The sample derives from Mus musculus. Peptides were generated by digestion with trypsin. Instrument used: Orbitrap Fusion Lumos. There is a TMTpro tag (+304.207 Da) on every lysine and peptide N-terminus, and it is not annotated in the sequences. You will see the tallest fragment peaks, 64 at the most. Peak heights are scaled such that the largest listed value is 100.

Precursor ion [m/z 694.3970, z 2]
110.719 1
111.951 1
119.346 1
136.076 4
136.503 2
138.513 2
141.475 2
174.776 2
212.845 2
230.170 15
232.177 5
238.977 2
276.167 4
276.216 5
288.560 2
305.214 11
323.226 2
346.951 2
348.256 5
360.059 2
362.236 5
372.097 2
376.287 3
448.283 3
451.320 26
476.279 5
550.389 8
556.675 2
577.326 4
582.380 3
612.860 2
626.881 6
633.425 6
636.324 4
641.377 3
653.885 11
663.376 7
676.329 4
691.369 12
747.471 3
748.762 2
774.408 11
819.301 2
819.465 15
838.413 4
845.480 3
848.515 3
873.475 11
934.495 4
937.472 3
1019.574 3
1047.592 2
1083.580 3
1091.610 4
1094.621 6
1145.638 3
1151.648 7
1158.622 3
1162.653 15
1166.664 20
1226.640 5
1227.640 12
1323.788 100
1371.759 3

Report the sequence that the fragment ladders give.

The precursor is at m/z 694.3970, its charge is 2+, and its neutral mass is 1386.779 Da.

For the b series, read from the N-terminus and start from a proton (1.007):
b1 362.236: +361.229 = G with the terminal +304.21
b2 476.279: +114.043 = N
b3 577.326: +101.047 = T
b4 691.369: +114.043 = N
b5 838.413: +147.044 = M(+15.99)
b6 937.472: +99.059 = V
Step from the final b ion to the whole peptide (MH+ - H2O): 432.30 = K(+304.21)

The matching sequence is GNTNM[+15.9949]VK, which has a calculated mass of 1386.779 Da.

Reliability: 99%
Labelled peaks:
451.320 → y(1) +K
550.389 → y(2) +V
362.236 → b(1) +G
476.279 → b(2) +N
577.326 → b(3) +T
691.369 → b(4) +N
838.413 → b(5) +M[+15.9949]
937.472 → b(6) +V
633.425 → y(3)-CH4SO
747.471 → y(4)-CH4SO
848.515 → y(5)-CH4SO
774.408 → b(5)-CH4SO
873.475 → b(6)-CH4SO
448.283 → a(2)
663.376 → a(4)
305.214 → whole tag